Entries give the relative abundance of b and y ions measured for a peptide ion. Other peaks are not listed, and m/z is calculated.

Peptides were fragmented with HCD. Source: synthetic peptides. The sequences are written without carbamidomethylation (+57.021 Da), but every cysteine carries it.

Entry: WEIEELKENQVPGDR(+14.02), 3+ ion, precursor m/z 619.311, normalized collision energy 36
mz 189.135 intens 230 y1
mz 229.622 intens 70 y4^2+
mz 304.162 intens 20 y2
mz 316.129 intens 260 b2
mz 361.183 intens 70 y3
mz 429.213 intens 20 b3
mz 458.236 intens 1000 y4
mz 528.775 intens 120 y9^2+
mz 557.304 intens 170 y5
mz 585.317 intens 80 y10^2+
mz 649.839 intens 20 y11^2+
mz 685.363 intens 70 y6
mz 687.298 intens 20 b5
mz 714.360 intens 80 y12^2+
mz 770.902 intens 60 y13^2+
mz 799.406 intens 200 y7
mz 835.423 intens 40 y14^2+
mz 928.448 intens 280 y8
mz 1056.543 intens 150 y9
mz 1169.627 intens 40 y10
mz 1298.670 intens 20 y11

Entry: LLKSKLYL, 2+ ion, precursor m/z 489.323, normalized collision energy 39
mz 132.102 intens 510 y1
mz 227.175 intens 260 b2
mz 295.165 intens 520 y2
mz 342.244 intens 20 b6^2+
mz 355.270 intens 70 b3
mz 376.239 intens 150 y6^2+
mz 408.249 intens 80 y3
mz 423.776 intens 30 b7^2+
mz 432.781 intens 110 y7^2+
mz 442.302 intens 190 b4
mz 536.344 intens 280 y4
mz 570.397 intens 300 b5
mz 623.376 intens 600 y5
mz 683.481 intens 140 b6
mz 751.471 intens 1000 y6
mz 846.545 intens 50 b7
mz 864.555 intens 180 y7

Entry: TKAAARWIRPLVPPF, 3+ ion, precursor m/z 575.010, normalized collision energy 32
mz 166.086 intens 40 y1
mz 230.150 intens 40 b2
mz 263.139 intens 210 y2
mz 360.192 intens 330 y3
mz 527.817 intens 20 b9^2+
mz 632.885 intens 130 b11^2+
mz 682.420 intens 1000 b12^2+
mz 711.922 intens 50 y12^2+
mz 730.946 intens 20 b13^2+
mz 747.441 intens 480 y13^2+
mz 811.488 intens 20 y14^2+

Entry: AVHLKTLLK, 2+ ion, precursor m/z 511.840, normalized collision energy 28
mz 147.113 intens 150 y1
mz 171.113 intens 30 b2
mz 260.197 intens 60 y2
mz 308.172 intens 220 b3
mz 373.281 intens 10 y3
mz 421.256 intens 70 b4
mz 426.787 intens 1000 y7^2+
mz 438.787 intens 30 b8^2+
mz 474.329 intens 40 y4
mz 476.321 intens 80 y8^2+
mz 549.351 intens 20 b5
mz 602.424 intens 100 y5
mz 650.398 intens 20 b6
mz 715.508 intens 140 y6
mz 763.482 intens 30 b7
mz 852.567 intens 80 y7
mz 876.567 intens 70 b8

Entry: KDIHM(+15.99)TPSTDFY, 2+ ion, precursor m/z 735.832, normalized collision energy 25
mz 182.081 intens 129 y1
mz 244.129 intens 32 b2
mz 329.150 intens 312 y2
mz 357.213 intens 65 b3
mz 444.177 intens 21 y3
mz 463.724 intens 21 b8^2+
mz 494.272 intens 161 b4
mz 514.247 intens 43 b9^2+
mz 545.224 intens 21 y4
mz 571.761 intens 1000 b10^2+
mz 614.271 intens 21 y10^2+
mz 641.308 intens 129 b5
mz 645.295 intens 807 b11^2+
mz 729.309 intens 258 y6
mz 742.355 intens 237 b6
mz 830.357 intens 75 y7
mz 926.440 intens 54 b8
mz 977.392 intens 21 y8
mz 1027.488 intens 54 b9
mz 1114.451 intens 32 y9
mz 1142.515 intens 237 b10
mz 1227.535 intens 11 y10
mz 1289.583 intens 54 b11

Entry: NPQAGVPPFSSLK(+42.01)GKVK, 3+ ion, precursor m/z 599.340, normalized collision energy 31
mz 147.113 intens 70 y1
mz 246.181 intens 20 y2
mz 340.162 intens 20 b3
mz 357.747 intens 10 y6^2+
mz 401.263 intens 20 y7^2+
mz 431.298 intens 60 y4
mz 444.779 intens 50 y8^2+
mz 566.840 intens 80 y10^2+
mz 567.289 intens 160 b6
mz 601.403 intens 30 y5
mz 615.366 intens 1000 y11^2+
mz 714.487 intens 30 y6
mz 728.930 intens 100 y14^2+
mz 801.519 intens 80 y7
mz 888.551 intens 150 y8
mz 1035.620 intens 30 y9
mz 1132.672 intens 120 y10
mz 1229.725 intens 70 y11

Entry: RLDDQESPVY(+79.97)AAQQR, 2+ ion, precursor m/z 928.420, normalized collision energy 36
mz 175.119 intens 290 y1
mz 270.192 intens 130 b2
mz 303.178 intens 130 y2
mz 385.219 intens 430 b3
mz 431.236 intens 60 y3
mz 500.246 intens 1000 b4
mz 502.273 intens 40 y4
mz 573.310 intens 60 y5
mz 628.305 intens 60 b5
mz 757.348 intens 290 b6
mz 844.380 intens 270 b7
mz 1012.461 intens 330 y8
mz 1040.501 intens 130 b9
mz 1099.493 intens 270 y9
mz 1228.536 intens 40 y10
mz 1283.530 intens 50 b10
mz 1425.605 intens 50 b12
mz 1471.621 intens 120 y12

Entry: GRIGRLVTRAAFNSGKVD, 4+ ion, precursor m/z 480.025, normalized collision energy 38
mz 134.045 intens 300 y1
mz 214.130 intens 40 b2
mz 233.113 intens 140 y2
mz 270.672 intens 110 b5^2+
mz 327.214 intens 30 b3
mz 337.217 intens 30 b9^3+
mz 376.748 intens 20 b7^2+
mz 384.235 intens 10 b4
mz 384.576 intens 20 b11^3+
mz 427.272 intens 20 b8^2+
mz 433.598 intens 60 b12^3+
mz 471.613 intens 210 b13^3+
mz 500.623 intens 210 b14^3+
mz 519.630 intens 510 b15^3+
mz 540.841 intens 10 b10^2+
mz 562.329 intens 1000 b16^3+
mz 568.657 intens 10 y16^3+
mz 576.360 intens 10 b11^2+
mz 649.894 intens 50 b12^2+
mz 706.915 intens 60 b13^2+
mz 750.431 intens 30 b14^2+
mz 778.942 intens 130 b15^2+

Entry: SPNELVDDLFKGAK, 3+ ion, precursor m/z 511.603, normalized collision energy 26
mz 147.113 intens 271 y1
mz 185.092 intens 271 b2
mz 275.171 intens 186 y3
mz 332.213 intens 157 y6^2+
mz 389.727 intens 171 y7^2+
mz 403.266 intens 114 y4
mz 428.178 intens 171 b4
mz 447.240 intens 157 y8^2+
mz 496.774 intens 200 y9^2+
mz 541.262 intens 243 b5
mz 550.335 intens 200 y5
mz 553.316 intens 414 y10^2+
mz 617.838 intens 414 y11^2+
mz 674.859 intens 1000 y12^2+
mz 723.385 intens 157 y13^2+
mz 778.446 intens 143 y7
mz 870.384 intens 143 b8
mz 893.473 intens 257 y8
mz 992.541 intens 114 y9

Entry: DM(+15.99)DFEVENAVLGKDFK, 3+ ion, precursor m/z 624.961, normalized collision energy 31
mz 147.113 intens 290 y1
mz 263.070 intens 610 b2
mz 294.181 intens 1000 y2
mz 297.666 intens 10 y5^2+
mz 354.208 intens 110 y6^2+
mz 378.097 intens 530 b3
mz 403.742 intens 80 y7^2+
mz 409.208 intens 190 y3
mz 439.261 intens 60 y8^2+
mz 496.282 intens 100 y9^2+
mz 525.165 intens 80 b4
mz 537.303 intens 70 y4
mz 560.803 intens 180 y10^2+
mz 594.325 intens 660 y5
mz 610.338 intens 340 y11^2+
mz 654.208 intens 160 b5
mz 674.859 intens 350 y12^2+
mz 707.409 intens 890 y6
mz 748.393 intens 370 y13^2+
mz 753.276 intens 100 b6
mz 805.907 intens 650 y14^2+
mz 877.514 intens 180 y8
mz 882.319 intens 50 b7
mz 991.557 intens 210 y9
mz 1067.399 intens 90 b9
mz 1120.600 intens 180 y10
mz 1219.668 intens 80 y11
mz 1348.711 intens 30 y12

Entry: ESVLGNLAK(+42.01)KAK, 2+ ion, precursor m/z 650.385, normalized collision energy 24
mz 147.113 intens 100 y1
mz 217.082 intens 120 b2
mz 218.150 intens 120 y2
mz 316.150 intens 420 b3
mz 346.245 intens 130 y3
mz 429.234 intens 110 b4
mz 436.272 intens 100 y8^2+
mz 492.814 intens 460 y9^2+
mz 516.350 intens 90 y4
mz 541.814 intens 10 b10^2+
mz 542.348 intens 390 y10^2+
mz 577.332 intens 10 b11^2+
mz 585.864 intens 240 y11^2+
mz 587.388 intens 210 y5
mz 600.299 intens 10 b6
mz 700.472 intens 110 y6
mz 713.383 intens 40 b7
mz 784.420 intens 10 b8
mz 814.515 intens 180 y7
mz 871.536 intens 1000 y8
mz 954.525 intens 30 b9
mz 984.620 intens 430 y9
mz 1082.620 intens 40 b10
mz 1083.688 intens 50 y10
mz 1153.658 intens 110 b11

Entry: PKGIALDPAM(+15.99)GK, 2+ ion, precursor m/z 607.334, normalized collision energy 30
mz 147.113 intens 40 y1
mz 204.134 intens 100 y2
mz 226.155 intens 560 b2
mz 283.176 intens 130 b3
mz 351.170 intens 100 y3
mz 396.261 intens 190 b4
mz 422.207 intens 20 y4
mz 467.298 intens 120 b5
mz 519.260 intens 1000 y5
mz 558.808 intens 380 y11^2+
mz 580.382 intens 120 b6
mz 634.286 intens 170 y6
mz 695.409 intens 370 b7
mz 747.371 intens 150 y7
mz 818.408 intens 380 y8
mz 863.499 intens 30 b9
mz 931.492 intens 60 y9
mz 988.513 intens 510 y10
mz 1010.534 intens 30 b10
mz 1067.555 intens 10 b11
mz 1116.608 intens 30 y11